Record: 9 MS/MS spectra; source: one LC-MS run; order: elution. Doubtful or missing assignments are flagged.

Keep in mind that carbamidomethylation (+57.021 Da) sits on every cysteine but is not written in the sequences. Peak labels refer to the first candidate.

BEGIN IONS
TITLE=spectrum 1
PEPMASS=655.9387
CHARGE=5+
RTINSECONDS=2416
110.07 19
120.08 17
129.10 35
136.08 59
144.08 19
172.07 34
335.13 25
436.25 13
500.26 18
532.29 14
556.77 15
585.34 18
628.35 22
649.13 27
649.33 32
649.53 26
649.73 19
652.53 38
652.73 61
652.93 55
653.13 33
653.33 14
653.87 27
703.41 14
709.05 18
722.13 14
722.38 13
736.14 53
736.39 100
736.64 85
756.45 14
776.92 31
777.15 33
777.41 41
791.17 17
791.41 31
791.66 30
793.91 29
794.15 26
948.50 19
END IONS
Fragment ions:
- 652.73: p-17^5+ M+1
- 136.08: imm(Y)
- 652.93: p-17^5+ M+2
- 652.53: p-17^5+
- 172.07: b2
- 653.13: p-17^5+ M+3
- 653.87: y11^2+
- 335.13: b3
- 628.35: y5
- 948.50: y16^2+
- 110.07: imm(H)
- 144.08: a2
- 709.05: y18^3+
- 500.26: y4
- 585.34: y10^2+
- 120.08: imm(F)
- 703.41: y12^2+
- 756.45: y6
- 436.25: y11^3+
Best candidate: NGYGFINRNDTKEDVFVHQTAIKKNNPR (0.90)
PTMs: none
Molecular formula: C143H223N45O44
Precursor mass error: -0.7 ppm
Measured neutral mass: 3274.657 Da

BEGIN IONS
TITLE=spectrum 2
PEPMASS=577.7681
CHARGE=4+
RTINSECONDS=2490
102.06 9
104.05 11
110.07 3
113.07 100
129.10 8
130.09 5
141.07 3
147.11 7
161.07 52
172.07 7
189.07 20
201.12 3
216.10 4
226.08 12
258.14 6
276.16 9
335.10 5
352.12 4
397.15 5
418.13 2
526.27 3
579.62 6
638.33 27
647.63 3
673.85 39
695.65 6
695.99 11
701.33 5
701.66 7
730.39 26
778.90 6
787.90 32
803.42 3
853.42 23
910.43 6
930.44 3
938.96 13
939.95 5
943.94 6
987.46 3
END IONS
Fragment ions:
- 161.07: a2
- 673.85: y11^2+
- 787.90: y13^2+
- 638.33: y10^2+
- 730.39: y12^2+
- 853.42: y14^2+
- 189.07: b2
- 938.96: y16^2+
- 104.05: imm(M)
- 102.06: imm(E)
- 276.16: y2
- 129.10: y1-18
- 172.07: int NG
- 147.11: y1
- 778.90: y13-18^2+
- 258.14: y2-18
- 130.09: y1-17
- 216.10: int SQ
- 930.44: y16-17^2+
- 987.46: y17-17^2+
- 803.42: y6
- 418.13: int GNMD
Best candidate: GMENGNMDLASQEKERLEEK (0.99)
PTMs: none
Molecular formula: C92H154N28O37S2
Precursor mass error: -1.7 ppm
From protein: Oxysterol-binding protein-related protein 2 (OSBPL2, Q9H1P3)
Measured neutral mass: 2307.043 Da

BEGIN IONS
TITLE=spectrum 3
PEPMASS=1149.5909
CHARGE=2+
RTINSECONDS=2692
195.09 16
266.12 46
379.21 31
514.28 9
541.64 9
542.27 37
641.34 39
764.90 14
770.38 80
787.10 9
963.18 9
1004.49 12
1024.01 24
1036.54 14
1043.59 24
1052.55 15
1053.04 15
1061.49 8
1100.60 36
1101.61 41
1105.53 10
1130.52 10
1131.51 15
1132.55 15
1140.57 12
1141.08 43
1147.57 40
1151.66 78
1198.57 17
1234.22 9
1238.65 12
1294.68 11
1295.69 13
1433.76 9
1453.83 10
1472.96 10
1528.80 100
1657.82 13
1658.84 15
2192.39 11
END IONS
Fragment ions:
- 1528.80: y15
- 770.38: b7
- 266.12: b3
- 1141.08: p-17^2+
- 1101.61: y11 M+1
- 641.34: b6
- 542.27: b5
- 1100.60: y11
- 379.21: b4
- 1043.59: y10
- 1198.57: b11
- 195.09: b2
- 1052.55: y20^2+
- 764.90: y15^2+
- 1295.69: y13 M+1
- 1657.82: y16
- 1004.49: b9
- 1140.57: p-18^2+
- 1294.68: y13
Best candidate: GHALYVEPHGHGPSLSVQGLSR (0.90)
PTMs: none
Molecular formula: C101H156N32O30
Precursor mass error: +0.3 ppm
From protein: Zinc transporter ZIP3 (SLC39A3, Q9BRY0)
Measured neutral mass: 2297.167 Da

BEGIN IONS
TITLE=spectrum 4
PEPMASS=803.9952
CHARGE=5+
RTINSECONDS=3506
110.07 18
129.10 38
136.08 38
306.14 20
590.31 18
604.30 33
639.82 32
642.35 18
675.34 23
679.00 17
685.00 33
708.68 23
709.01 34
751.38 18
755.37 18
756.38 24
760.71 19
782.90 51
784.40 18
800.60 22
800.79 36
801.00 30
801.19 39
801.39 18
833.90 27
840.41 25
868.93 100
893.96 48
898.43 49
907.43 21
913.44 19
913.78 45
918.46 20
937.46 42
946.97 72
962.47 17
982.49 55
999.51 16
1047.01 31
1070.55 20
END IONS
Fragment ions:
- 868.93: y16^2+
- 946.97: y18^2+
- 982.49: y19^2+
- 782.90: y14^2+
- 898.43: b16^2+
- 913.78: y26^3+ M+1
- 709.01: b19^3+ M+1
- 685.00: b18^3+
- 604.30: b10^2+
- 639.82: b11^2+
- 1047.01: y20^2+
- 833.90: b15^2+
- 840.41: y15^2+
- 708.68: b19^3+
- 675.34: b12^2+
- 1070.55: b9
- 918.46: y17^2+
- 760.71: b21^3+
- 913.44: y26^3+
- 110.07: imm(H)
- 642.35: b5
- 962.47: b17^2+
- 999.51: b8
Best candidate: KRELDVEEAHAASTEEKEAGVGN[Deamidated]GTCAPVRLPFSGFR (0.90)
PTMs: deamidation on N23
Molecular formula: C171H271N51O59S
Precursor mass error: -2.4 ppm
From protein: m7GpppX diphosphatase (DCPS, Q96C86)
Measured neutral mass: 4014.940 Da

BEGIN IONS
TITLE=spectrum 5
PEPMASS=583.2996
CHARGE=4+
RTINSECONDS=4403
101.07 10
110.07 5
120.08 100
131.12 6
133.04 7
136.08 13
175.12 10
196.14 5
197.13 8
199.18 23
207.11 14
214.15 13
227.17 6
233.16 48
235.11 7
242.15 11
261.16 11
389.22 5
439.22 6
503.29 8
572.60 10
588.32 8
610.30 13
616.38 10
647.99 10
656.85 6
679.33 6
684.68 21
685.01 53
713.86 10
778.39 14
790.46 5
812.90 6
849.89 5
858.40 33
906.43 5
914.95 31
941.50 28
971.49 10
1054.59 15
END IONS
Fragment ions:
- 120.08: imm(F)
- 233.16: a2
- 858.40: y13^2+
- 914.95: y14^2+
- 199.18: int LL-28
- 778.39: y12^2+
- 610.30: y14^3+
- 214.15: int LQ-28
- 242.15: int LQ
- 261.16: b2
- 572.60: y13^3+
- 647.99: y15^3+
- 175.12: y1
- 713.86: y11^2+
- 971.49: y15^2+
- 101.07: imm(Q)
- 588.32: y9^2+
- 133.04: imm(C(cam))
- 656.85: y10^2+
- 227.17: int LL
- 790.46: y6
- 849.89: y13-17^2+
- 110.07: imm(H)
- 906.43: y14-17^2+
- 389.22: b3
Best candidate: FLQLLCENHNRDLQNFLR (0.99)
PTMs: only the fixed ones
Molecular formula: C102H160N32O29S
Precursor mass error: -2.4 ppm
Measured neutral mass: 2329.169 Da

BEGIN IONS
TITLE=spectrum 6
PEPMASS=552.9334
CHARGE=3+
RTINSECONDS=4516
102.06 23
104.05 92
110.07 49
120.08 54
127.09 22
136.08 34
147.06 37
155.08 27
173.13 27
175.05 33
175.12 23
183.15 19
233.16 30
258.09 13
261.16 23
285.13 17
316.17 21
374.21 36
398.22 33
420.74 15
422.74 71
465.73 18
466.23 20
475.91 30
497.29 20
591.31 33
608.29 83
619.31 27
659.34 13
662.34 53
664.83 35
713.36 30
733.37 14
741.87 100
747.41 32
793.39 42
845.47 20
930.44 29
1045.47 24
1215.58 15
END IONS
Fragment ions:
- 741.87: y14^2+
- 104.05: imm(M)
- 608.29: y11^2+
- 662.34: y6
- 110.07: imm(H)
- 793.39: y7
- 147.06: a1
- 664.83: y12^2+
- 175.05: b1
- 591.31: y5
- 475.91: y13^3+
- 713.36: y13^2+
- 930.44: y8
- 155.08: int GP
- 1045.47: y9
- 175.12: y1
- 102.06: imm(E)
- 127.09: int GP-28
- 465.73: y8^2+
- 1215.58: y11
Best candidate: [Carbamyl]-MGPLGLDHMASSIER (0.99)
PTMs: carbamylation on the N-terminus
Molecular formula: C68H113N21O23S2
Precursor mass error: +1.5 ppm
From protein: Heterogeneous nuclear ribonucleoprotein M (HNRNPM, P52272)
Measured neutral mass: 1655.778 Da

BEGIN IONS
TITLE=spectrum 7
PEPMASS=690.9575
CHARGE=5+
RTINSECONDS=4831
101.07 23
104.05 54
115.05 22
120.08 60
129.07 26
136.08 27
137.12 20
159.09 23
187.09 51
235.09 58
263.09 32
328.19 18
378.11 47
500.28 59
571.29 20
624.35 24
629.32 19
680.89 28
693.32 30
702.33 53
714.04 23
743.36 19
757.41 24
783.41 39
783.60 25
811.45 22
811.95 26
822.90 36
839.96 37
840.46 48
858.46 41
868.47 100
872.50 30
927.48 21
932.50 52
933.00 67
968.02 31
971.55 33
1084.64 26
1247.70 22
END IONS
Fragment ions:
- 868.47: y16^2+
- 933.00: y18^2+ M+1
- 120.08: imm(F)
- 500.28: y4
- 235.09: a2
- 104.05: imm(M)
- 702.33: b13^2+
- 932.50: y18^2+
- 840.46: y7-18
- 378.11: b3
- 858.46: y7
- 839.96: y15^2+
- 822.90: b16^2+
- 971.55: y8
- 263.09: b2
- 968.02: y19^2+
- 693.32: b13-18^2+
- 680.89: y11^2+
- 136.08: imm(Y)
- 1084.64: y9
- 129.07: int AG
- 811.95: y14^2+ M+1
- 624.35: y10^2+
- 101.07: imm(Q)
- 811.45: y14^2+
- 115.05: int GG
- 1247.70: y10
- 629.32: y5
- 328.19: int DVL
Best candidate: MMDVLAPHVHGQSLAGAGGGGFLYLLTKEPQQK (0.99)
PTMs: none
Molecular formula: C154H244N42O44S2
Precursor mass error: -2.2 ppm
From protein: L-fucose kinase (FCSK, Q8N0W3)
Measured neutral mass: 3449.751 Da

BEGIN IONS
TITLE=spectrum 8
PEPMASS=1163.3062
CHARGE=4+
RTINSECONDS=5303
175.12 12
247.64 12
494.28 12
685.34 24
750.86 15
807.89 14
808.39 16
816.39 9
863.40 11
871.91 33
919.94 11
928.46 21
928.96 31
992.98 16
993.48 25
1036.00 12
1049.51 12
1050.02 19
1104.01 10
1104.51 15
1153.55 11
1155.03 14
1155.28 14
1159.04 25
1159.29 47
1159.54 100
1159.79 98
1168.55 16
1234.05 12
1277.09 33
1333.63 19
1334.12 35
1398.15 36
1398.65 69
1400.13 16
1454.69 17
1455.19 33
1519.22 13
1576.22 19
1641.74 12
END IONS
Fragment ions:
- 1159.54: y18-17^2+
- 1398.65: y22^2+ M+1
- 1159.29: p-17^4+ M+1
- 1398.15: y22^2+
- 1277.09: y20^2+
- 1455.19: y23^2+ M+1
- 871.91: b14^2+
- 928.96: b15^2+ M+1
- 993.48: b16^2+ M+1
- 1159.04: p-17^4+
- 685.34: b11^2+
- 928.46: b15^2+
- 1333.63: y21^2+
- 1454.69: y23^2+
- 992.98: b16^2+
- 808.39: b13^2+ M+1
- 1104.51: y17^2+ M+1
- 750.86: b12^2+
- 807.89: b13^2+
- 1049.51: b17^2+
- 494.28: y3
- 175.12: y1
- 247.64: y3^2+
- 863.40: b14-17^2+
- 919.94: b15-17^2+
- 1104.01: y17^2+
Best candidate: KCLRPEELTNQMNQIEISMQHEQLEESFQELVEDYRR (0.90)
PTMs: only the fixed ones
Molecular formula: C196H313N57O68S3
Precursor mass error: +0.2 ppm
From protein: Histone acetyltransferase type B catalytic subunit (HAT1, O14929)
Measured neutral mass: 4649.196 Da

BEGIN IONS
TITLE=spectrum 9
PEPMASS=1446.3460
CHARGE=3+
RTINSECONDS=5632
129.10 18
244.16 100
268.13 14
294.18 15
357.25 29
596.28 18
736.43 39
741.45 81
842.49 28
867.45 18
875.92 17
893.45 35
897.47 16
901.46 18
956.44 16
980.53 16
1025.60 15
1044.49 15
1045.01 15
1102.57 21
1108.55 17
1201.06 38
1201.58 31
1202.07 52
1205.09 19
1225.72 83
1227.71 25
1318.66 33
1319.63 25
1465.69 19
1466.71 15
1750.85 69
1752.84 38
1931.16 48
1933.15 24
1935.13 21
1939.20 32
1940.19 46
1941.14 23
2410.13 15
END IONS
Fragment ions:
- 244.16: y2
- 1225.72: b11
- 741.45: y7
- 1750.85: y16
- 736.43: b7-18
- 1318.66: y12
- 357.25: y3
- 842.49: y8
- 1102.57: y10
- 867.45: b8-18
- 129.10: y1-18
- 875.92: y16^2+
- 2410.13: b21-17
Best candidate: SLPITIEMLKVPDDEEEEEQTCPSTFSEEMTPTSVIPK (0.60)
Measured neutral mass: 4336.016 Da

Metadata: Sample source (organism): Homo sapiens. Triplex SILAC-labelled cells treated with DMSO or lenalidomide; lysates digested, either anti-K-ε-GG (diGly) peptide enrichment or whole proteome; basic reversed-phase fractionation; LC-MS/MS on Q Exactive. The sample: extract: whole proteome; method: triplex SILAC (light/medium/heavy), basic reversed-phase fractionation, Q Exactive; silac mix: light lenalidomide 1 uM, medium lenalidomide 10 uM, heavy DMSO; fraction: 10. Proteolysis was carried out with trypsin. Acquired with HCD fragmentation.